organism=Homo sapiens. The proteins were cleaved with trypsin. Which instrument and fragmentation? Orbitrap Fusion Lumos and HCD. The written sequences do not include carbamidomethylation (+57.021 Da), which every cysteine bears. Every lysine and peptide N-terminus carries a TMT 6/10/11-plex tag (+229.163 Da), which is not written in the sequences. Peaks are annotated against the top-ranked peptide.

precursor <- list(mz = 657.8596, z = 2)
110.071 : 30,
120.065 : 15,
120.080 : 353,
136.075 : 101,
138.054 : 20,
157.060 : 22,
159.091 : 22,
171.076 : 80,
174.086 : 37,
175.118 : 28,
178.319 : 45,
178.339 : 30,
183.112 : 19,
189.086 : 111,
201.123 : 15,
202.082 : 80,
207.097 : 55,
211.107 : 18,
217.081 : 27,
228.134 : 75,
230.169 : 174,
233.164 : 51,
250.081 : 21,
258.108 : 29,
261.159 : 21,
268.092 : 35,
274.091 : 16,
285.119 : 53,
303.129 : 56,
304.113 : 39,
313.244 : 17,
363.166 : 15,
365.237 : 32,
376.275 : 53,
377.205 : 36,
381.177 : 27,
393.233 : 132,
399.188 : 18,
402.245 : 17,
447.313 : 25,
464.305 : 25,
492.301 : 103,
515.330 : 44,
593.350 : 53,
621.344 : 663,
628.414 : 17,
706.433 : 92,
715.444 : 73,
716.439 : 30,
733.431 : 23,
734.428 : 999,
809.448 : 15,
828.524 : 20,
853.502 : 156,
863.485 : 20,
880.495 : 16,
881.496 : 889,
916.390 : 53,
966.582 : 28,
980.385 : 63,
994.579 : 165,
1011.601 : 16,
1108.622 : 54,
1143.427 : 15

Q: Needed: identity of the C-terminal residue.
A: Threonine, T.

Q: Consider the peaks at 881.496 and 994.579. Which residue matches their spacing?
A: The spacing comes out at 113.083. That corresponds to leucine or isoleucine (L/I), residue mass 113.084.

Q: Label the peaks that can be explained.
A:
y1: 120.065
imm F: 120.080
imm Y: 136.075
int. NS-28: 174.086
y2-18: 189.086
int. NS: 202.082
y2: 207.097
int. LN: 228.134
tag ion: 230.169
int. LF-28: 233.164
int. LF: 261.159
y3-18: 303.129
y3-17: 304.113
a1: 365.237
b1: 393.233
a2: 464.305
b2: 492.301
a3: 593.350
b3: 621.344
a4: 706.433
b4: 734.428
a5: 853.502
b5-18: 863.485
b5: 881.496
a6: 966.582
b6: 994.579
b7: 1108.622

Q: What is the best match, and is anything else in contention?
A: YVELFLNST
Match probability: 99%
Other possibilities: none found

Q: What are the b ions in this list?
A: b1, b2, b3, b4, b5, b6 and b7.

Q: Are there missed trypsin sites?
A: Zero missed sites.